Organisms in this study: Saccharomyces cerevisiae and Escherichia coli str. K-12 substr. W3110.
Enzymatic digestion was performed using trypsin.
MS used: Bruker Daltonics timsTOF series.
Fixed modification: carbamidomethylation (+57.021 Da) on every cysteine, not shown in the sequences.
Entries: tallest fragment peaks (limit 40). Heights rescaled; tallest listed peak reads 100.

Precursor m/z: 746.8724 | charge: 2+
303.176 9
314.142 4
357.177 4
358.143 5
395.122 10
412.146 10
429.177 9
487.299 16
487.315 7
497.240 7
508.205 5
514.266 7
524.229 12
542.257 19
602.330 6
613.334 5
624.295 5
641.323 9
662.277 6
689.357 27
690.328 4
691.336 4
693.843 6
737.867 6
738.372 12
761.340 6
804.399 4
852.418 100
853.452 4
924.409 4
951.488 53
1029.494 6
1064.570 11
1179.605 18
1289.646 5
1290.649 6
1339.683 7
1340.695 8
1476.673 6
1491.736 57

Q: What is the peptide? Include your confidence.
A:
  ANQDLVYSDLAAGR 0.99

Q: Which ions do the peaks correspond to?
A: y8 at 852.418, y9 at 951.488, y7 at 689.357, b5 at 542.257, y11 at 1179.605, y5 at 487.299, y10 at 1064.570, b4-NH3 at 412.146, b4 at 429.177, y3 at 303.176, b6 at 641.323, y6 at 602.330, precursor-H2O(2+) at 737.867, y12-NH3 at 1290.649, a6 at 613.334, y12-H2O at 1289.646, b6-NH3 at 624.295, int QDL at 357.177, b7 at 804.399, b3 at 314.142